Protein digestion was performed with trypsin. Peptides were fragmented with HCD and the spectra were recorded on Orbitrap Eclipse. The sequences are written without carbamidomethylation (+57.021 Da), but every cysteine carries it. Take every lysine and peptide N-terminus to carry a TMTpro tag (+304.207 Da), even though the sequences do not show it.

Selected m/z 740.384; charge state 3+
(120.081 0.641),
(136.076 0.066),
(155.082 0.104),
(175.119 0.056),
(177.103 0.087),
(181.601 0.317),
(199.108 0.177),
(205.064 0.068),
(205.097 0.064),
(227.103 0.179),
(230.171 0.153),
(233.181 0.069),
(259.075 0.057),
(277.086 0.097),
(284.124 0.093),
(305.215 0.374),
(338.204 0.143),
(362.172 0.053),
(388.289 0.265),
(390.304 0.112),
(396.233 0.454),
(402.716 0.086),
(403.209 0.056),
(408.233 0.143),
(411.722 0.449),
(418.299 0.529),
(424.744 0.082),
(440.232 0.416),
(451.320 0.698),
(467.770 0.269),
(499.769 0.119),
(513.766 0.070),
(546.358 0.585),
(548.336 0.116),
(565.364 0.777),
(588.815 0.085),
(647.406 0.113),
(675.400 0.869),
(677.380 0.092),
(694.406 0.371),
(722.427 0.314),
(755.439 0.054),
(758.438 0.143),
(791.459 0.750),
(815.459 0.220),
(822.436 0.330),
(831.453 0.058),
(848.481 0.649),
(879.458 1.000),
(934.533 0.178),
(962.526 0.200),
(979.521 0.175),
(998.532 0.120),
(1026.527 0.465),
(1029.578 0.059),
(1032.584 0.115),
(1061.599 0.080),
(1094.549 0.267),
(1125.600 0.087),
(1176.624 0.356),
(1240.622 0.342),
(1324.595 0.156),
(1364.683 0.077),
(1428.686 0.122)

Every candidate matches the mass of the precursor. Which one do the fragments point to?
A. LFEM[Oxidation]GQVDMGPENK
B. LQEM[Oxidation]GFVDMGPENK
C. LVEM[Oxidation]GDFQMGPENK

Which one? B, LQEM[Oxidation]GFVDMGPENK. Matches among the b and y ions: 14 for A, 18 for B and 11 for C.

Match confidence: 0.99
Peak identities:
  451.320 y1
  565.364 y2
  694.406 y3
  791.459 y4
  396.233 y4++
  848.481 y5
  424.744 y5++
  979.521 y6
  1094.549 y7
  418.299 b1
  546.358 b2
  675.400 b3
  822.436 b4
  879.458 b5
  1026.527 b6
  1125.600 b7
  1240.622 b8
  1428.686 b10
  548.336 y2-NH3
  677.380 y3-NH3
  831.453 y5-NH3
  758.438 b4-CH4SO
  815.459 b5-CH4SO
  962.526 b6-CH4SO
  1061.599 b7-CH4SO
  1176.624 b8-CH4SO
  1364.683 b10-CH4SO
  390.304 a1
  647.406 a3
  998.532 a6
  155.082 int GP
  177.103 int GF-CO
  199.108 int PE-CO
  205.064 int M[Oxidation]G
  205.097 int GF
  227.103 int PE
  259.075 int EM[Oxidation]-H2O
  277.086 int EM[Oxidation]
  284.124 int GPE
  362.172 int FVD
  120.081 imm F
  305.215 tag ion